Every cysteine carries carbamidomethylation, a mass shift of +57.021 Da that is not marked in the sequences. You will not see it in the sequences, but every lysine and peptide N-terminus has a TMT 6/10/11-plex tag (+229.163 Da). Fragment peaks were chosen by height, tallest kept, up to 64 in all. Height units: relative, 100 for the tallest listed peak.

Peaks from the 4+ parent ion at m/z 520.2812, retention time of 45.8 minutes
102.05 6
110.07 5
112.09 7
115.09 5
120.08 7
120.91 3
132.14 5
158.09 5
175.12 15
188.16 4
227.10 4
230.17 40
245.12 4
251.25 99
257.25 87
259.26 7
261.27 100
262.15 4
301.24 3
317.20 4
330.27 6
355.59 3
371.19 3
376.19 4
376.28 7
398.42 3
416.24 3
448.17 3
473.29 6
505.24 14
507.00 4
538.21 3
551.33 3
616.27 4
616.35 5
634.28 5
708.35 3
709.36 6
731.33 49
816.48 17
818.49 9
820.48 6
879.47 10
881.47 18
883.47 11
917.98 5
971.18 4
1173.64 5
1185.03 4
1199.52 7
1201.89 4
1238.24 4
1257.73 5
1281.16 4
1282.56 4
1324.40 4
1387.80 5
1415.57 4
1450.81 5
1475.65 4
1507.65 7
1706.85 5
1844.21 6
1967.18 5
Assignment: KFQAEERPEENSR (0.99)
Modified residues: only the fixed ones
Calculated monoisotopic mass: 2077.0958 Da
Matched intensity: 24%
Cleavages seen: 6 of 12
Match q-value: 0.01
Protein's organism: Mytilus galloprovincialis
Residues the ladder does not order: K1-R7
Ions assigned: 731.33: y6, 230.17: whole tag, 175.12: y1, 505.24: y4, 112.09: Imm-R-NH3, 120.08: Imm-F, 1199.52: y10-NH3, 102.05: Imm-E, 158.09: y1-NH3, 634.28: y5, 262.15: y2, 376.19: y3, 616.27: y5-H2O, 245.12: y2-NH3

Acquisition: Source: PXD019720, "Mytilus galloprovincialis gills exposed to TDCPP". Sample origin: Mytilus galloprovincialis. Experimental condition: run type: fraction series; material: gills; mixed conditions: control, solvent control (acetone) and TDCPP 10 µg/L at 7 and 28 days; extract: high pH reversed-phase peptide fraction; fraction: fraction 4. Digestion of the proteins employed trypsin. Acquisition instrument: LTQ Orbitrap Elite.